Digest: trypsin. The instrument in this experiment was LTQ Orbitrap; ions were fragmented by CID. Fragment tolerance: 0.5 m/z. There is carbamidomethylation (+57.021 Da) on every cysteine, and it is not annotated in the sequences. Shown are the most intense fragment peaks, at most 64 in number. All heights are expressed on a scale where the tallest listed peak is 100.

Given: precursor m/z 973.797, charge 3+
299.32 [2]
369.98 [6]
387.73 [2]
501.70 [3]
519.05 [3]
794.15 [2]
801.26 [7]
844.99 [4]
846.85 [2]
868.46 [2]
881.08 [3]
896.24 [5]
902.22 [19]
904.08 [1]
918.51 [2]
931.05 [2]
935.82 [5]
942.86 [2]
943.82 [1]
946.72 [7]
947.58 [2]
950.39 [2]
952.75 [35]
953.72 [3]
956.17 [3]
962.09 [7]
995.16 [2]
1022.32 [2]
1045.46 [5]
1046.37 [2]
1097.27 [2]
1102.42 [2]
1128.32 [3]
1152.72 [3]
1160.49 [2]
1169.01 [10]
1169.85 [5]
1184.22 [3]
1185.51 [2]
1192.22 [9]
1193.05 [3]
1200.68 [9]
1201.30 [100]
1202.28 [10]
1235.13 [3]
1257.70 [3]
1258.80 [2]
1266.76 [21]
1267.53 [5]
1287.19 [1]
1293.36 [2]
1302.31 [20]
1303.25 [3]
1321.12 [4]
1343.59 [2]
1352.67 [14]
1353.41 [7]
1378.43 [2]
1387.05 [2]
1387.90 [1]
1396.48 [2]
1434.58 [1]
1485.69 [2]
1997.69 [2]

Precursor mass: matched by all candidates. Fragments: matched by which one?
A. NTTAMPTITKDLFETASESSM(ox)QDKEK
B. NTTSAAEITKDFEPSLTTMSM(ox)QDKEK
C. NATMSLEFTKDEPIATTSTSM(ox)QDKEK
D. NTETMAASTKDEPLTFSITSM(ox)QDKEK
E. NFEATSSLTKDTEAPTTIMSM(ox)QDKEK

It's A: NTTAMPTITKDLFETASESSM(ox)QDKEK.

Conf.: high
Fragment assignments: 801.26 [y(21)³⁺] | 844.99 [y(22)³⁺] | 902.22 [y(24)³⁺] | 935.82 [y(25)³⁺] | 995.16 [y(17)²⁺] | 1045.46 [y(18)²⁺] | 1102.42 [y(19)²⁺] | 1152.72 [y(20)²⁺] | 1192.22 [b(22)-H2O²⁺ or y(21)-H2O²⁺] | 1200.68 [y(21)²⁺ or b(22)²⁺] | 1257.70 [y(22)-H2O²⁺] | 1266.76 [y(22)²⁺] | 1302.31 [y(23)²⁺] | 1343.59 [y(24)-H2O²⁺] | 1352.67 [y(24)²⁺] | 1387.05 [b(25)²⁺] | 1485.69 [y(13)]